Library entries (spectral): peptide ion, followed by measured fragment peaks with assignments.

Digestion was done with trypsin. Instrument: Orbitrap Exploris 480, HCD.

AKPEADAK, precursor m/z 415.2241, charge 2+
630.3099, 100% y6 | 413.1676, 30% internal PEAD | 225.6691, 26%
218.1503, 19% y2 | 200.1398, 16% b2 | 315.6589, 12% y6++
484.2051, 12% internal PEADA | 227.1029, 10% internal PE | 333.1775, 7% y3
404.2144, 7% y4 | 246.1567, 6% | 298.1407, 5% b6-NH3++
407.2150, 5% | 612.2998, 5% b6 | 456.2100, 5%
585.2999, 4% | 533.2590, 4% y5 | 456.2570, 3%
1529.1185, 3% | 1179.2284, 3% | 489.2692, 3%
1772.2380, 3% | 492.5122, 2% | 575.2819, 2%
450.4735, 2% | 739.0792, 2% | 799.2038, 2%
677.3825, 2% | 436.4198, 2% | 385.3965, 2%
1260.9302, 2% | 309.5076, 2% | 656.3398, 2%
426.8512, 2% | 256.2891, 2% | 557.3033, 2%
214.0731, 2%
P(correct): 0.99